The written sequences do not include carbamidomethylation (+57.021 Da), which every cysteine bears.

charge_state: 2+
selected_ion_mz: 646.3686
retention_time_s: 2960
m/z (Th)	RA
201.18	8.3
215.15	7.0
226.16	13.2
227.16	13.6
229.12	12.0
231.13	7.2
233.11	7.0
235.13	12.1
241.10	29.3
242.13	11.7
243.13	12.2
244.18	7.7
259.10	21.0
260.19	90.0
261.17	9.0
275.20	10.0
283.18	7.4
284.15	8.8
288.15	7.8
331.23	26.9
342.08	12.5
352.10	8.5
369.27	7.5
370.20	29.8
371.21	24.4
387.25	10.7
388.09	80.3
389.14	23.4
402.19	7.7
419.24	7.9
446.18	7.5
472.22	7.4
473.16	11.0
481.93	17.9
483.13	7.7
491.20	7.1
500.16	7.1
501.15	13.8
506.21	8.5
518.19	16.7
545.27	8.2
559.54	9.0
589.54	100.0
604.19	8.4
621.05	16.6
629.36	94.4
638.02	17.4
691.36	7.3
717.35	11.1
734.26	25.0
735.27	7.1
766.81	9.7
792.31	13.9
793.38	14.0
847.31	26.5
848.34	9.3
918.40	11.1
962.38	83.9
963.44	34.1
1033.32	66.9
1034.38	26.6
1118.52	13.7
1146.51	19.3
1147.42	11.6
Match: LSEGITFNGLLK
Probability: 98%
Runners-up: none
Elemental formula: C59H98N14O18 | Calculated monoisotopic mass: 1290.7184 Da | Mass error: +3.3 ppm | Share of listed intensity explained: 31% | Bond coverage: 7 of 11 | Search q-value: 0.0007 | Residues whose order the peaks leave open: F7-L10, L11-K12
Assignments: 260.19 -> y2, 691.36 -> y6, 792.31 -> y7, 962.38 -> y9, 589.54 -> y11^2, 201.18 -> b2, 387.25 -> b4, 500.16 -> b5, 243.13 -> y2-NH3, 369.27 -> b4-H2O, 472.22 -> a5, 481.93 -> y9^2 or b5-H2O, 963.44 -> y9 M+1

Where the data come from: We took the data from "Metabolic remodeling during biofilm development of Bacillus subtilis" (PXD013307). The sample comes from Bacillus subtilis subsp. subtilis NCIB 3610 = ATCC 6051 = DSM 10. The sample: strain: NCIB 3610; material: pellicle biofilm cells; time: 28 h. Digestion protease: trypsin. Tandem mass spectra were obtained by HCD. Fragment masses are of low resolution, good to about 0.5 m/z.